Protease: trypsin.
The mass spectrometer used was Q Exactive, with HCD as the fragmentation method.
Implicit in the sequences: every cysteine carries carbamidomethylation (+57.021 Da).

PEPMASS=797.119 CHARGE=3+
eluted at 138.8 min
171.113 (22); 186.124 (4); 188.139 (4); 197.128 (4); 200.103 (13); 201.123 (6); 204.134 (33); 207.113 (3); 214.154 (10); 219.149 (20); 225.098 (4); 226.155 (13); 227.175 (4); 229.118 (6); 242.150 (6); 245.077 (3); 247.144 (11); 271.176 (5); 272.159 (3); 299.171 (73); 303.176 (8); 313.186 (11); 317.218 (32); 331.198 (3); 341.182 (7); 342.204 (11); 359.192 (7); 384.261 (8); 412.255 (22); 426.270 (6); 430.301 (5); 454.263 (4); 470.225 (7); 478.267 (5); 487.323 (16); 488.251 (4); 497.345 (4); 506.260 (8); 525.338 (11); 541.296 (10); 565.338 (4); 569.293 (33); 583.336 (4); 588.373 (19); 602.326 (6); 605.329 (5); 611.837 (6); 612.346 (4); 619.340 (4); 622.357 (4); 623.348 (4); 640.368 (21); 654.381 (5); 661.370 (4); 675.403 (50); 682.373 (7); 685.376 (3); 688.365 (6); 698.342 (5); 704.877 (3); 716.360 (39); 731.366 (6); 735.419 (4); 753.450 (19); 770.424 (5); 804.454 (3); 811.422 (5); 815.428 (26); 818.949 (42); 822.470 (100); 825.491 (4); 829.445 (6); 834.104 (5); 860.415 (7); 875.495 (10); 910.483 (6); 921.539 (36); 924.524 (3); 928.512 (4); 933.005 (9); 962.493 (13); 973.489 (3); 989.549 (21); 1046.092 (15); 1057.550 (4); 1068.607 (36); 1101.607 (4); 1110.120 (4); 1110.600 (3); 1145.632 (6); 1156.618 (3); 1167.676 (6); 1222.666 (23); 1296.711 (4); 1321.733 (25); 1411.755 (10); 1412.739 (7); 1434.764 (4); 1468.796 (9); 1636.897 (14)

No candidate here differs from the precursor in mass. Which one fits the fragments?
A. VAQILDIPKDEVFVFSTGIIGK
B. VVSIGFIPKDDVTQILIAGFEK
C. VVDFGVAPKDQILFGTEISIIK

VAQILDIPKDEVFVFSTGIIGK, option A.

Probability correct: 99%
Fragment ions:
b2: 171.113
y2-H2O: 186.124
int. AQ: 200.103
int. LD-CO: 201.123
y2: 204.134
int. QI-CO: 214.154
int. VF-CO: 219.149
int. PK: 226.155
int. IL: 227.175
int. LD: 229.118
int. QI: 242.150
int. DE: 245.077
int. VF: 247.144
a3: 271.176
int. TGI: 272.159
b3: 299.171
int. AQI: 313.186
y3: 317.218
int. PKD: 341.182
int. ILD: 342.204
int. STGI: 359.192
a4: 384.261
b4: 412.255
int. AQIL: 426.270
y4: 430.301
int. DIPK: 454.263
int. PKDE: 470.225
y5: 487.323
a5: 497.345
b5: 525.338
int. PKDEV: 569.293
y6: 588.373
b11 2+: 611.837
b6-H2O: 622.357
b6: 640.368
b12 2+: 661.370
y7: 675.403
int. PKDEVF: 716.360
b7: 753.450
y14 2+: 770.424
y8-H2O: 804.454
y15 2+: 818.949
y8: 822.470
y16 2+: 875.495
y9: 921.539
y17 2+: 933.005
y18 2+: 989.549
y19 2+: 1046.092
y10: 1068.607
y20-NH3 2+: 1101.607
y20 2+: 1110.120
y21 2+: 1145.632
y11: 1167.676
b11: 1222.666
y12: 1296.711
b12: 1321.733
y13: 1411.755
b13: 1468.796
y15: 1636.897